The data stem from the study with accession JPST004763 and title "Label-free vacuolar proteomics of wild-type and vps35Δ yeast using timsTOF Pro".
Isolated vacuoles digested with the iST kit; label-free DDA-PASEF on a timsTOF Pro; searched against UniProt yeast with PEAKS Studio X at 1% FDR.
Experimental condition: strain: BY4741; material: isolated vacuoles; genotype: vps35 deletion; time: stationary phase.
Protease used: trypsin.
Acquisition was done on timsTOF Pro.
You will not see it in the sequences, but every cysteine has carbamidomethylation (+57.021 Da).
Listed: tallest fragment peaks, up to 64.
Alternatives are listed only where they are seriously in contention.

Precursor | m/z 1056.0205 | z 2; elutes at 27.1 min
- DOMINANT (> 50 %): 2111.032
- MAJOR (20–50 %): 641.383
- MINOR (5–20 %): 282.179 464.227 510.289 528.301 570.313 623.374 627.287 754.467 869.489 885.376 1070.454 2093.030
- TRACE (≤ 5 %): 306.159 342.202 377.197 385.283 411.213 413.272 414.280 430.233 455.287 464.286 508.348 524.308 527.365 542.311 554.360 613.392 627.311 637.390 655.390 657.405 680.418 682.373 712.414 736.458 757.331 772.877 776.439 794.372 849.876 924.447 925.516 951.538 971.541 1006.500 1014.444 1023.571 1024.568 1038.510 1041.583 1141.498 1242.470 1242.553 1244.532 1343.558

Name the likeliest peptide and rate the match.
VSILDILDTAGQEEYSAMR (confident, 99%)

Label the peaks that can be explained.
b3-H2O	282.179
y2	306.159
internal ILD	342.202
y3	377.197
b4	413.272
internal ILDI	455.287
y4	464.227
b5-H2O	510.289
b5	528.301
a6	613.392
b6-H2O	623.374
y5	627.287
b6	641.383
b7-H2O	736.458
b7	754.467
y15++	849.876
b8	869.489
y7	885.376
y18++	1006.500
b10-H2O	1023.571
b10-H2O M+1	1024.568
b10	1041.583
y9	1070.454
y10	1141.498
y11	1242.553
precursor	2111.032

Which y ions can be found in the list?
y2, y3, y4, y5, y7, y9, y10, y11, y15 and y18.

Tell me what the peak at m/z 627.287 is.
At m/z 627.287: y5, corresponding to the last 5 residues (YSAMR), charge 1+.